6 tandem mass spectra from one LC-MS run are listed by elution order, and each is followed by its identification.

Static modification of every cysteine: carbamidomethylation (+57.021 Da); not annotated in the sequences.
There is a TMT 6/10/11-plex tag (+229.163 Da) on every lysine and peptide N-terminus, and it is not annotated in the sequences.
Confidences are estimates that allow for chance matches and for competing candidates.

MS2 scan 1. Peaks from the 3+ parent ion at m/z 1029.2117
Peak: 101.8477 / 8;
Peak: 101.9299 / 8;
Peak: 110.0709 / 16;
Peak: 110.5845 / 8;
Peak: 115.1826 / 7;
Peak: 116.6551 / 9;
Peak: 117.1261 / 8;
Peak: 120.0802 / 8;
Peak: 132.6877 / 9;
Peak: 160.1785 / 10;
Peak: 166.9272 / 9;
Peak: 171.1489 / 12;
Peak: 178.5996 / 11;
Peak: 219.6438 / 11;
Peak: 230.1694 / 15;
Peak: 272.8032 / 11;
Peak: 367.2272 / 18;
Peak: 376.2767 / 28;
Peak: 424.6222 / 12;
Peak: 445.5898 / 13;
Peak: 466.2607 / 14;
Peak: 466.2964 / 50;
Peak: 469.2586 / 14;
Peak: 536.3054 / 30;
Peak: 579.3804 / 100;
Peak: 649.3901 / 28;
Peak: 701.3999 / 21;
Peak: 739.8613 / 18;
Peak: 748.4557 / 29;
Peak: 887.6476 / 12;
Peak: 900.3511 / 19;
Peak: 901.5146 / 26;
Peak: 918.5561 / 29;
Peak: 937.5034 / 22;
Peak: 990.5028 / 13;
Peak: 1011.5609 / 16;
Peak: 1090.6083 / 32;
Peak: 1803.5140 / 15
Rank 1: HVIPM[+15.9949]NPNTNDLFSAVGDGIVLCK - very likely, 90%
Fragment matches:
m/z 376.2767: y_1
m/z 536.3054: y_2
m/z 649.3901: y_3
m/z 748.4557: y_4
m/z 918.5561: y_6
m/z 1090.6083: y_8
m/z 367.2272: b_1
m/z 466.2964: b_2
m/z 579.3804: b_3
m/z 937.5034: b_6
m/z 469.2586: b_6^2+
m/z 739.8613: b_11^2+
m/z 110.0709: imm H
m/z 120.0802: imm F
m/z 230.1694: cleaved tag

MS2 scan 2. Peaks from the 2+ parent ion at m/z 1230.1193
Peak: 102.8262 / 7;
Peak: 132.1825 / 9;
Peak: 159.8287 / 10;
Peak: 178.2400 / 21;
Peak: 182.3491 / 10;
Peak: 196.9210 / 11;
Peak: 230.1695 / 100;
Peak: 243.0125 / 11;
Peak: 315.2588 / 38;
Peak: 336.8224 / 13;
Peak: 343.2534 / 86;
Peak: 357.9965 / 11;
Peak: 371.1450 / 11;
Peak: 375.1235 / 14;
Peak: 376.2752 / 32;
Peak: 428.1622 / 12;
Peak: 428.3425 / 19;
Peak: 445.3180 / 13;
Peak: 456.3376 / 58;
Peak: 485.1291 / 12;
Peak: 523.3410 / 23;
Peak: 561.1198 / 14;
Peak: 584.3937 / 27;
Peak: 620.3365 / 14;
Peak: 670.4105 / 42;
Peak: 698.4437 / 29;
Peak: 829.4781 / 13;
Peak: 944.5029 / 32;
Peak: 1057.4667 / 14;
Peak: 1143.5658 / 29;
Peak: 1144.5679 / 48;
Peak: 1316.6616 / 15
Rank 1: LIQNMDATAEPCTDFFK - near certain, 99%
Fragment matches:
m/z 376.2752: y_1
m/z 523.3410: y_2
m/z 670.4105: y_3
m/z 1143.5658: y_7
m/z 343.2534: b_1
m/z 456.3376: b_2
m/z 584.3937: b_3
m/z 698.4437: b_4
m/z 829.4781: b_5
m/z 944.5029: b_6
m/z 1316.6616: b_10
m/z 315.2588: a_1
m/z 428.3425: a_2
m/z 230.1695: cleaved tag

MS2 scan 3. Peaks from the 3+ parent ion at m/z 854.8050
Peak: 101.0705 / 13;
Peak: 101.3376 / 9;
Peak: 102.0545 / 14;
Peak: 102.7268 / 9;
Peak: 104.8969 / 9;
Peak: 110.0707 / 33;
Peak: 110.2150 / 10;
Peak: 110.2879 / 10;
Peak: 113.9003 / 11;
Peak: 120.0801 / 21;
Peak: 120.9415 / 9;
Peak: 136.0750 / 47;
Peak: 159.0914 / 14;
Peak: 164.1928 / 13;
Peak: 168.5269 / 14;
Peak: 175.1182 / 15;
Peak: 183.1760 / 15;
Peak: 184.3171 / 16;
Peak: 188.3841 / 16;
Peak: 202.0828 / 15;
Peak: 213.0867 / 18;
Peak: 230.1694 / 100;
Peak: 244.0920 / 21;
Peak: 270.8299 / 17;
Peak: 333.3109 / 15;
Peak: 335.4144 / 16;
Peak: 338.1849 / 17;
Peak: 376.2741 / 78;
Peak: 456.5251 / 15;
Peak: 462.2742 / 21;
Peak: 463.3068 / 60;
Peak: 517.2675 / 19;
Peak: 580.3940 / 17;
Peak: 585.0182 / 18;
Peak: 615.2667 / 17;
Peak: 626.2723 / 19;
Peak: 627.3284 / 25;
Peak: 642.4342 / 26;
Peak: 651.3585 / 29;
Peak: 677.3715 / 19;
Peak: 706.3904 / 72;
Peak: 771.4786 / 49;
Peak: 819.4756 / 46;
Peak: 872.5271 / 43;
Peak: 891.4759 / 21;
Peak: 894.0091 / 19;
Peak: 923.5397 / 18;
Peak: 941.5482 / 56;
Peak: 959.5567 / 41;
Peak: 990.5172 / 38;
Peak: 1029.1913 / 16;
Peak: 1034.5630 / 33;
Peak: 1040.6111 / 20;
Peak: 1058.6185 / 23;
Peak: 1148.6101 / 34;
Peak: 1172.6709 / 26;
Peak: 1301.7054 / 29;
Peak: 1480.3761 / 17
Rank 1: VLSLETSVNELNSQLNESK - near certain, 99%
Fragment matches:
m/z 376.2741: y_1
m/z 463.3068: y_2
m/z 706.3904: y_4
m/z 819.4756: y_5
m/z 1034.5630: y_7
m/z 1148.6101: y_8
m/z 642.4342: b_4
m/z 771.4786: b_5
m/z 872.5271: b_6
m/z 959.5567: b_7
m/z 1058.6185: b_8
m/z 1172.6709: b_9
m/z 1301.7054: b_10
m/z 941.5482: b_7-18
m/z 1040.6111: b_8-18
m/z 202.0828: NS internal
m/z 244.0920: NE internal
m/z 101.0705: imm Q
m/z 102.0545: imm E
m/z 230.1694: cleaved tag

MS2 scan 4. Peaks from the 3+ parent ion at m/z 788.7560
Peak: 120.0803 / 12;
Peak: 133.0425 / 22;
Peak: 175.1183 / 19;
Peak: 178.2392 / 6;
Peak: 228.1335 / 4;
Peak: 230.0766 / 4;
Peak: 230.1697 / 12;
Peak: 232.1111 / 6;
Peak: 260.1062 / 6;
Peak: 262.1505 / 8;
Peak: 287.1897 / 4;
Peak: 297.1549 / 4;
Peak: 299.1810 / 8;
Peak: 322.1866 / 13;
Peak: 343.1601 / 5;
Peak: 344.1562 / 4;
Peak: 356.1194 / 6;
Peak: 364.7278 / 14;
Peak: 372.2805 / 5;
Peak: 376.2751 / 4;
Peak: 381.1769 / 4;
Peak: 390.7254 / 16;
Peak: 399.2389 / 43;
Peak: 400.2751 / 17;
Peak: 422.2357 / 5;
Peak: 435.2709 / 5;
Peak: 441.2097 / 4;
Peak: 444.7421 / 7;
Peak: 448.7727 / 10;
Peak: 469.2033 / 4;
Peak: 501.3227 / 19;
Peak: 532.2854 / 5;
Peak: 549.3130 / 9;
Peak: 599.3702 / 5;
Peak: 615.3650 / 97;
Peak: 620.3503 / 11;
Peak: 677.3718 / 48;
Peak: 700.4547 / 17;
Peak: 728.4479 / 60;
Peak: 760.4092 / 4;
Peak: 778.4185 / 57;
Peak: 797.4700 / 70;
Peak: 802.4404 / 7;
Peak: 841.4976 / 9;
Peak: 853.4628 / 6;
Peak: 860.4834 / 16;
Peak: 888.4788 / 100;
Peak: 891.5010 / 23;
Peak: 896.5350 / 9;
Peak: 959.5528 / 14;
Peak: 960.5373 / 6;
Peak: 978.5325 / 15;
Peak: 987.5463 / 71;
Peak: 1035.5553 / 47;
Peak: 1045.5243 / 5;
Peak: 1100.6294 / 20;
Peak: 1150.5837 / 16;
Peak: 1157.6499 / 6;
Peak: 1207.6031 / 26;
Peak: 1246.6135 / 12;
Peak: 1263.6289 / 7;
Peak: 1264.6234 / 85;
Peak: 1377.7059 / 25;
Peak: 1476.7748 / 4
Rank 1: GITNLCVIGGDGSLTGANIFR - near certain, 99%
Fragment matches:
m/z 175.1183: y_1
m/z 322.1866: y_2
m/z 435.2709: y_3
m/z 549.3130: y_4
m/z 620.3503: y_5
m/z 677.3718: y_6
m/z 778.4185: y_7
m/z 891.5010: y_8
m/z 978.5325: y_9
m/z 1035.5553: y_10
m/z 1150.5837: y_11
m/z 1207.6031: y_12
m/z 1264.6234: y_13
m/z 1377.7059: y_14
m/z 1476.7748: y_15
m/z 287.1897: b_1
m/z 400.2751: b_2
m/z 501.3227: b_3
m/z 615.3650: b_4
m/z 728.4479: b_5
m/z 888.4788: b_6
m/z 987.5463: b_7
m/z 1100.6294: b_8
m/z 1157.6499: b_9
m/z 532.2854: y_4-17
m/z 760.4092: y_7-18
m/z 1246.6135: y_13-18
m/z 372.2805: a_2
m/z 700.4547: a_5
m/z 860.4834: a_6
m/z 959.5528: a_7
m/z 228.1335: NL internal
m/z 230.0766: GGD internal
m/z 232.1111: CV-28 internal
m/z 260.1062: CV internal
m/z 343.1601: IGGD internal
m/z 344.1562: TGAN internal
m/z 120.0803: imm F
m/z 133.0425: imm C(cam)
m/z 230.1697: cleaved tag

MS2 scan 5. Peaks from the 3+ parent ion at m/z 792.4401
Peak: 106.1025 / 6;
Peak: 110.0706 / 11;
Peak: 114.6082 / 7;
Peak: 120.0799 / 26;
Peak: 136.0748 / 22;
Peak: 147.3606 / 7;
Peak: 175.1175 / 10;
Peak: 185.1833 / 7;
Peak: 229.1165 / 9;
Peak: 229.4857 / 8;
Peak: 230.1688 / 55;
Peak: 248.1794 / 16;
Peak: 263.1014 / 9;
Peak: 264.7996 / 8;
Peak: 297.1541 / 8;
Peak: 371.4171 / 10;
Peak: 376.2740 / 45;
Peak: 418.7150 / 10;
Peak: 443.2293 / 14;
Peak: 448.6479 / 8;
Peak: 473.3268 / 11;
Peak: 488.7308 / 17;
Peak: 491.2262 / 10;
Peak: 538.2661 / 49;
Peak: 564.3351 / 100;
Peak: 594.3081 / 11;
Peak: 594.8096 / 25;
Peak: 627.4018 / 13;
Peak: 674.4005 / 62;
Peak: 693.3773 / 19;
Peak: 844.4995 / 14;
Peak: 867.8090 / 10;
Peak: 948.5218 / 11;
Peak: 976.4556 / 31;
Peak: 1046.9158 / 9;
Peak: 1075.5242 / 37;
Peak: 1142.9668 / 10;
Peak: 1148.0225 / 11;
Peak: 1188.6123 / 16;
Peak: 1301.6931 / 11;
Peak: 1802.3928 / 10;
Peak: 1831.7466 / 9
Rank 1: TIDQCEVILMVGLPGSGK - very likely, 90%
Fragment matches:
m/z 376.2740: y_1
m/z 674.4005: y_5
m/z 844.4995: y_7
m/z 976.4556: b_6
m/z 1075.5242: b_7
m/z 1188.6123: b_8
m/z 1301.6931: b_9
m/z 230.1688: cleaved tag

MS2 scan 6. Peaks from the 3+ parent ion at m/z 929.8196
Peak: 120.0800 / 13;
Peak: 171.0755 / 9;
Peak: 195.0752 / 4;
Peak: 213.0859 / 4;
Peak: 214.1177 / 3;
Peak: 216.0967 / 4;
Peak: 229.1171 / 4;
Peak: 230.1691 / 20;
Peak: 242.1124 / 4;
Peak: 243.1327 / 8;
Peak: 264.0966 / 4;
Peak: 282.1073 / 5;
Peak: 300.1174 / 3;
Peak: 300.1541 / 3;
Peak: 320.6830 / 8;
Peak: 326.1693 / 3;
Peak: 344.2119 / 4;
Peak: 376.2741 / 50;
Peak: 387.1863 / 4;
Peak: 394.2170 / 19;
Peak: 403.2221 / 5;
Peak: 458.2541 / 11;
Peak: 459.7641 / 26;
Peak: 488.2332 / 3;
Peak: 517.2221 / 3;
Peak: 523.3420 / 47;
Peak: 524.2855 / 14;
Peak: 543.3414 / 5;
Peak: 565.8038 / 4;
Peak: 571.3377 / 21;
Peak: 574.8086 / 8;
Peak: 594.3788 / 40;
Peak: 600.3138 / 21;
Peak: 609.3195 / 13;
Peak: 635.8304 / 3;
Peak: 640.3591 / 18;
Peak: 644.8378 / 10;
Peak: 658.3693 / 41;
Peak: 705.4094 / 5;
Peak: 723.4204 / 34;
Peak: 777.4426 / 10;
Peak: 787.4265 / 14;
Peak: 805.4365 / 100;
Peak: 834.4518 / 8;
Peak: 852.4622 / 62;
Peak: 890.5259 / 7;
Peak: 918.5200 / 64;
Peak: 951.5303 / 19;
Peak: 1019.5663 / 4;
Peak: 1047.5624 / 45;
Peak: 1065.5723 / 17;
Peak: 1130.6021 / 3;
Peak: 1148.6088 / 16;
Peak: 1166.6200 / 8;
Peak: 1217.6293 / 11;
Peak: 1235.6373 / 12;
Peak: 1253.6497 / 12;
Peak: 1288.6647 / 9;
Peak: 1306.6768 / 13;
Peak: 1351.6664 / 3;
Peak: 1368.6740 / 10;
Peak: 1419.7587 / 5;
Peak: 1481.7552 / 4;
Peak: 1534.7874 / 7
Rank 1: NNLSFIETSALDSTNVEEAFK - near certain, 99%
Fragment matches:
m/z 376.2741: y_1
m/z 523.3420: y_2
m/z 594.3788: y_3
m/z 723.4204: y_4
m/z 852.4622: y_5
m/z 951.5303: y_6
m/z 1065.5723: y_7
m/z 1166.6200: y_8
m/z 1253.6497: y_9
m/z 1368.6740: y_10
m/z 1481.7552: y_11
m/z 344.2119: b_1
m/z 458.2541: b_2
m/z 571.3377: b_3
m/z 658.3693: b_4
m/z 805.4365: b_5
m/z 918.5200: b_6
m/z 1047.5624: b_7
m/z 1148.6088: b_8
m/z 1235.6373: b_9
m/z 1306.6768: b_10
m/z 1419.7587: b_11
m/z 1534.7874: b_12
m/z 705.4094: y_4-18
m/z 834.4518: y_5-18
m/z 524.2855: y_7-18^2+
m/z 574.8086: y_8-18^2+
m/z 640.3591: b_4-18
m/z 787.4265: b_5-18
m/z 1130.6021: b_8-18
m/z 1217.6293: b_9-18
m/z 1288.6647: b_10-18
m/z 543.3414: a_3
m/z 777.4426: a_5
m/z 890.5259: a_6
m/z 1019.5663: a_7
m/z 214.1177: NV internal
m/z 216.0967: TN internal
m/z 229.1171: LD internal
m/z 243.1327: IE internal
m/z 300.1541: ALD internal
m/z 387.1863: SALD internal
m/z 120.0800: imm F
m/z 230.1691: cleaved tag

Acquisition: The analysed material came from Felis catus. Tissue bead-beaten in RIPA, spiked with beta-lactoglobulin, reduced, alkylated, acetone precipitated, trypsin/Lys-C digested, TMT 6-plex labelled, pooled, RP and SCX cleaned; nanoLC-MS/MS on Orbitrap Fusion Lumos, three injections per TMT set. Conditions of this sample: material: kidney cortex. Digestion of the proteins employed trypsin. The instrument used was Orbitrap Fusion Lumos.